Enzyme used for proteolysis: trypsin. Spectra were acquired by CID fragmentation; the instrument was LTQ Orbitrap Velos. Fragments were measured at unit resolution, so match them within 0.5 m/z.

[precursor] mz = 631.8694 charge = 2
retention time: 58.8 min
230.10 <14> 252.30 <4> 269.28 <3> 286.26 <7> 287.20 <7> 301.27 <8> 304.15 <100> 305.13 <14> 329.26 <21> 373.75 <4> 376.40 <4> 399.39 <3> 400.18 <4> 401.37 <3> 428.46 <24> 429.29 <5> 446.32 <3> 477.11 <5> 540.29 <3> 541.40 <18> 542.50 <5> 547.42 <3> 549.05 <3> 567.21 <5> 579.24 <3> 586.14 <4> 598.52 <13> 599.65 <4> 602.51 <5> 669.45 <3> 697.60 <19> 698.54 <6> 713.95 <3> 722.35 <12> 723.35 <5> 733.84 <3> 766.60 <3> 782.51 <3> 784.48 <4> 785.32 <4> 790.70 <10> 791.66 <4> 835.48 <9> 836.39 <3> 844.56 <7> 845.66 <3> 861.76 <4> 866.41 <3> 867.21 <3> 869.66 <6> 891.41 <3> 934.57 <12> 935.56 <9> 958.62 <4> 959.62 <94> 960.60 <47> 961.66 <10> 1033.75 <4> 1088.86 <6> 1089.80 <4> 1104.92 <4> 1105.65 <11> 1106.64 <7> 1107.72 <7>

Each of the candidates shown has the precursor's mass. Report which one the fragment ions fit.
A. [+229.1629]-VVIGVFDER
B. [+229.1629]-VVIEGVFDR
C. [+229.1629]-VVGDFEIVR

Answer: A
Compare the matched b and y ions: 12 for A, 7 for B and 5 for C.

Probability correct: 99%
Fragment matches:
y2-H2O	286.26
y2-NH3	287.20
a1	301.27
y2	304.15
b1	329.26
b2	428.46
b2 isotope	429.29
b3	541.40
b3 isotope	542.50
b4	598.52
b4 isotope	599.65
b5	697.60
b5 isotope	698.54
y6	722.35
y6 isotope	723.35
y7	835.48
y7 isotope	836.39
b6	844.56
b6 isotope	845.66
y8	934.57
y8 isotope	935.56
b7	959.62
b7 isotope	960.60